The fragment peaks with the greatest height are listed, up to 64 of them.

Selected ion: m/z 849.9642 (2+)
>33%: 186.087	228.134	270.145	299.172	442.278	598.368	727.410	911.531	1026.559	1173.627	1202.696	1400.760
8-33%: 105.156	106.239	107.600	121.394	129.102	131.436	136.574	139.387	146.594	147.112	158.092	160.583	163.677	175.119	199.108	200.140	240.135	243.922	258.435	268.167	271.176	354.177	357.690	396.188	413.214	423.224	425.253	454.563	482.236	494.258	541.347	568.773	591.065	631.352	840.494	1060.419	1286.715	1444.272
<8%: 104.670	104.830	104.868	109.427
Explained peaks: y1 (175.119) | y4 (442.278) | y5 (541.347) | y6 (598.368) | y7 (727.410) | y8 (840.494) | y9 (911.531) | y10 (1026.559) | y11 (1173.627) | y12 (1286.715) | y13 (1400.760) | b2 (186.087) | b3 (299.172) | b4 (413.214) | y4-NH3 (425.253) | b4-NH3 (396.188) | a2 (158.092) | a3 (271.176) | internal LN-CO (200.140) | internal LN (228.134) | internal PGI (268.167)
Top hit: NALNLFDALEGVPGIR
Probability: 99%
Modifications: none; Elemental formula: C76H123N21O23; Theoretical neutral mass: 1697.9101 Da; Mass error: +2.2 ppm; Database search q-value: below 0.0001; Precursor neutral mass: 1697.914 Da; Stretches of unproven order: N1-A2, P13-I15

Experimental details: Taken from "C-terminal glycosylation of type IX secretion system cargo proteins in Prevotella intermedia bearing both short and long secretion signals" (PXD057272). Origin (species): Prevotella intermedia ATCC 25611 = DSM 20706. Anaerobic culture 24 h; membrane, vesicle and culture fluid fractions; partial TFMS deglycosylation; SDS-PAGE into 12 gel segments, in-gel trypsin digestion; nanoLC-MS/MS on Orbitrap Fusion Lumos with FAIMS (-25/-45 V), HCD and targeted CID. Digestion: trypsin. The instrument was Orbitrap Fusion Lumos.